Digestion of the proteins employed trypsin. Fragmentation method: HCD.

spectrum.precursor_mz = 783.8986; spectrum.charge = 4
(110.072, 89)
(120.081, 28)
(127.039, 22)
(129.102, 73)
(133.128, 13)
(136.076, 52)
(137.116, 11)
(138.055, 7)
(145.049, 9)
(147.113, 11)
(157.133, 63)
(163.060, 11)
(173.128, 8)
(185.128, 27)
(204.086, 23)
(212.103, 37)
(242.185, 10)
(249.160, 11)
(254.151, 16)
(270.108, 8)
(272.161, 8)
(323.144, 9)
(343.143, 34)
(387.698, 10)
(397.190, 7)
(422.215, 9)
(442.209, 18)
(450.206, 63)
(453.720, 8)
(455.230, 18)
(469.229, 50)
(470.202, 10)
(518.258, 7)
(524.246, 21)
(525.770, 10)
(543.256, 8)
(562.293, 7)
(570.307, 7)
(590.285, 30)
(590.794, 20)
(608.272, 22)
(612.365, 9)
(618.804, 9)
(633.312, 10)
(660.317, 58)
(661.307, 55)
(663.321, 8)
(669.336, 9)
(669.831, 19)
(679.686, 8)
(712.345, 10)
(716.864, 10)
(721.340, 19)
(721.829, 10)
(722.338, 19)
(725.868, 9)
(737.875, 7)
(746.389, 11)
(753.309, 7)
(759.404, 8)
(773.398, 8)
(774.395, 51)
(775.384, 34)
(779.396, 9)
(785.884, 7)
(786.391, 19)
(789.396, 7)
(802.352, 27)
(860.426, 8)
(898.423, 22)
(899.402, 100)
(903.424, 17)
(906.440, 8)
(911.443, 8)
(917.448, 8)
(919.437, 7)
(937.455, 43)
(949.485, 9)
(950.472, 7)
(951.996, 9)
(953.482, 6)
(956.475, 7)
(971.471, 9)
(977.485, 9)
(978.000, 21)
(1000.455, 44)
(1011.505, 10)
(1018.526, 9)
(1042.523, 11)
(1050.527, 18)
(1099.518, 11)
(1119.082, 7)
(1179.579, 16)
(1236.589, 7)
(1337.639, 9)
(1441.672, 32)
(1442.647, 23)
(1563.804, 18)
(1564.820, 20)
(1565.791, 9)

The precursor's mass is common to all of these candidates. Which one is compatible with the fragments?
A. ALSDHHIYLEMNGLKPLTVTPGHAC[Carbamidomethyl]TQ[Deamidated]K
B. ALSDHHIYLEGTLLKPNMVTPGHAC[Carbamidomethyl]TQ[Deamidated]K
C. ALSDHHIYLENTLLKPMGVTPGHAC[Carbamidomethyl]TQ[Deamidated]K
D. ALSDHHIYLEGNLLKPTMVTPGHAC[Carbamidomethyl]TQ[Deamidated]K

B
Counting the matched b and y ions gives 21 for A, 29 for B, 20 for C and 23 for D.

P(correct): 99%
Assigned peaks: Imm-H at 110.07 | y1-H2O at 129.10 | Imm-Y at 136.08 | y1 at 147.11 | a2 at 157.13 | b2 at 185.13 | int(PN) at 212.10 | int(LK) at 242.19 | b3-H2O at 254.15 | b3 at 272.16 | int(PNM) at 343.14 | b7++ at 387.70 | int(PNMV) at 442.21 | y8++ at 450.21 | b8++ at 469.23 | b5 at 524.25 | b9++ at 525.77 | int(PNMVT) at 543.26 | b10++ at 590.29 | y5 at 608.27 | b11++ at 618.80 | a6 at 633.31 | b12-H2O++ at 660.32 | b6 at 661.31 | b12++ at 669.34 | b13-H2O++ at 716.86 | y13++ at 721.34 | b13++ at 725.87 | a7 at 746.39 | b14-H2O++ at 773.40 | b7 at 774.40 | prec-H2O++++ at 779.40 | y7 at 802.35 | y8 at 899.40 | b8-H2O at 919.44 | b8 at 937.46 | b17++ at 952.00 | y18++ at 977.49 | y9 at 1000.46 | b9 at 1050.53 | y10 at 1099.52 | b10 at 1179.58 | b11 at 1236.59 | b12 at 1337.64 | y13 at 1441.67 | b14 at 1563.80 | b14 M+1 at 1564.82